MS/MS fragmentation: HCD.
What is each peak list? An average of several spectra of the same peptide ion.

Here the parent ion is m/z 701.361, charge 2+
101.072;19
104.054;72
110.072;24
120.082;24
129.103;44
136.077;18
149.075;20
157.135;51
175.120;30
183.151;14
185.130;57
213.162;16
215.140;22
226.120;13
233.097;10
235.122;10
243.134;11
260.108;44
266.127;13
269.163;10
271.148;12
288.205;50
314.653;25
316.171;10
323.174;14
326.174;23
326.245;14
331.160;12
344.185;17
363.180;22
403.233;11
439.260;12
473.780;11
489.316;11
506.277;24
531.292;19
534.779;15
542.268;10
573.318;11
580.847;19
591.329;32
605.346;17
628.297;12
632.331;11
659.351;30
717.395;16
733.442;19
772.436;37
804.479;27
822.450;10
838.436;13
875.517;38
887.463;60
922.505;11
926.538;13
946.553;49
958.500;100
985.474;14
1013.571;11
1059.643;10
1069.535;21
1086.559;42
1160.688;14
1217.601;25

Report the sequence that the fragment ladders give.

A neutral mass of 1400.707 Da follows from the precursor at m/z 701.361 with charge 2+.

y ions, from the C-terminus, starting at water plus a proton (19.018):
y1 175.120: +156.102 = R
y2 288.205: +113.085 = L/I
y3 403.233: +115.028 = D
y4 531.292: +128.059 = Q
y5 659.351: +128.059 = Q
y6 772.436: +113.085 = L/I
y7 887.463: +115.027 = D
y8 958.500: +71.037 = A
y9 1086.559: +128.059 = Q
y10 1217.601: +131.042 = M
From the end of the y ladder to the whole peptide (MH+): 184.11 = a gap that could be A + L/I

Reading from the N-terminal end, the b series starts at a proton (1.007):
b2 185.130: +184.123 = a gap that could be A + L/I
b3 316.171: +131.041 = M

Partial sequence: <184.123>MQADLQQDLR. Read L as L or I.

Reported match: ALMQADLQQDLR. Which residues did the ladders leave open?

AL weighs 184.121, for the gap of 184.123.
Its calculated mass is 1400.708 Da, and the precursor gives 1400.707.

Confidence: 0.99
Peak annotations:
101.072	Imm-Q
104.054	Imm-M
157.135	a2
175.120	y1
185.130	b2
260.108	int. MQ
288.205	y2
316.171	b3
403.233	y3
531.292	y4
534.779	y9-H2O^2
659.351	y5
772.436	y6
887.463	y7
958.500	y8
1069.535	y9-NH3
1086.559	y9
1217.601	y10